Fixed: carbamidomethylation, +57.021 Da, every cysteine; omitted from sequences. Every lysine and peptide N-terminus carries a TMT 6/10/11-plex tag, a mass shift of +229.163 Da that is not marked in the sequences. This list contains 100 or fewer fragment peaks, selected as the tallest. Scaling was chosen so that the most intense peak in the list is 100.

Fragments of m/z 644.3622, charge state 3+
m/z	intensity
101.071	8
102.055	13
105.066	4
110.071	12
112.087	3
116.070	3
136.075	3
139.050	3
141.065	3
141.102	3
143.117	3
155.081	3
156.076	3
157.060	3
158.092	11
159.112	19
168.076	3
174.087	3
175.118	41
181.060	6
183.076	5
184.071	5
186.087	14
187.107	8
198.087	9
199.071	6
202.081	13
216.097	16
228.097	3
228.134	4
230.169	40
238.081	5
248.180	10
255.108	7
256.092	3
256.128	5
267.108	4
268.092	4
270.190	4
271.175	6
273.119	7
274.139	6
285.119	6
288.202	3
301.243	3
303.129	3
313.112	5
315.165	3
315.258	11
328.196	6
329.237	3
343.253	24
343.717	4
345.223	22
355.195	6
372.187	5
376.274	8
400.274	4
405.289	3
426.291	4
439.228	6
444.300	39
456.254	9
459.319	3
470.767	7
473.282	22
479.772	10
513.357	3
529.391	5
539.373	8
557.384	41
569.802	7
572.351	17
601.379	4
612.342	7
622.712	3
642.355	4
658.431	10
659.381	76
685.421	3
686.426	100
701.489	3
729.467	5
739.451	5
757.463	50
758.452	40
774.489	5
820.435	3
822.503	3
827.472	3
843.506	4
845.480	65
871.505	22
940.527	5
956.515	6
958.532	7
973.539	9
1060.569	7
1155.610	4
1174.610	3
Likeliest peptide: ITLEANSQSVSVQGIR (99%)
Mods: only the fixed ones; Chemical formula: C79[13C]4H144N23[15N]O28; Precursor mass error: -2.0 ppm; Bond coverage: 15 of 15; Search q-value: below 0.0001; From protein: Structural maintenance of chromosomes flexible hinge domain-containing protein 1 (Smchd1, Q6P5D8); Position in protein: 1209-1224; Observed mass: 1930.065 Da; Stretches of unproven order: none
Ion assignments:
y1 +R	175.118
y2 +I	288.202
y3 +G	345.223
y4 +Q	473.282
y5 +V	572.351
y6 +S	659.381
y7 +V	758.452
y8 +S	845.480
y9 +Q	973.539
y10 +S	1060.569
y11 +N	1174.610
b1 +I	343.253
b2 +T	444.300
b3 +L	557.384
b4 +E	686.426
b5 +A	757.463
b6 +N	871.505
b7 +S	958.532
y1-NH3	158.092
y2-H2O	270.190
y2-NH3	271.175
y3-NH3	328.196
y4-NH3	456.254
y6-NH3	642.355
y8-H2O	827.472
y9-NH3	956.515
b2-H2O	426.291
b3-H2O	539.373
b5-H2O	739.451
b7-H2O	940.527
b9-H2O	1155.610
a1	315.258
a3	529.391
a4	658.431
a5	729.467
a6	843.506
int. SV-CO	159.112
int. NS-CO	174.087
int. NS-H2O	184.071
int. AN	186.087
int. SV	187.107
int. SQ-H2O	198.087
int. NS	202.081
int. SQ	216.097
int. VQ	228.134
int. ANS-H2O	255.108
int. SVS-H2O	256.128
int. ANS	273.119
int. SVS	274.139
int. SQS-H2O	285.119
int. SQS	303.129
int. QSV	315.165
int. SVQG	372.187
immonium Q	101.071
immonium E	102.055
immonium R-NH3	112.087
tag ion	230.169

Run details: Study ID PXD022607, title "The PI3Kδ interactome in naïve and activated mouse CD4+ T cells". Sample organism: Mus musculus. Experimental condition: material: CD4+ T cell blasts; extract: streptavidin affinity purification; mixed: p110δ-AviTag vs control pull-down, unstimulated vs TCR-stimulated. Cleaved with trypsin. Setup: Q Exactive Plus, HCD.